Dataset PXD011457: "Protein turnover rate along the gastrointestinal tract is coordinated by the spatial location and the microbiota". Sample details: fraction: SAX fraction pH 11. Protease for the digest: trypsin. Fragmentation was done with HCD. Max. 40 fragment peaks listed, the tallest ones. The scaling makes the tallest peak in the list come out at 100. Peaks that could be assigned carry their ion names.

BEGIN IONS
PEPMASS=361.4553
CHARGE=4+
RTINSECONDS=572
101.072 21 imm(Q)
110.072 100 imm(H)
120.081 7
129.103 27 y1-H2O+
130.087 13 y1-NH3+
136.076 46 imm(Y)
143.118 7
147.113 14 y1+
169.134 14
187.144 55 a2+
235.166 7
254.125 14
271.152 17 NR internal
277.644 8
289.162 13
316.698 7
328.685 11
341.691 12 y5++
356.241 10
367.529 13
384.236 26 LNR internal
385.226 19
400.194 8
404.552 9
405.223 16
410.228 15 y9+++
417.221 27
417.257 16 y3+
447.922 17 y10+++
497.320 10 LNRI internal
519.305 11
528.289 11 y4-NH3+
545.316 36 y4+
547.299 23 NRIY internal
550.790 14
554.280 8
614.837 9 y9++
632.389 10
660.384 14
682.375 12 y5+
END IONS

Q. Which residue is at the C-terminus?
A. Lysine, K.

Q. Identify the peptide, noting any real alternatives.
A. TLNRIYHQNRK
Confidence in the match: confident, 98%

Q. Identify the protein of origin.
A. Microsomal triglyceride transfer protein large subunit (Mttp, O08601), residues 523 to 533.

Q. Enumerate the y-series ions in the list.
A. y1, y3, y4, y5, y9 and y10.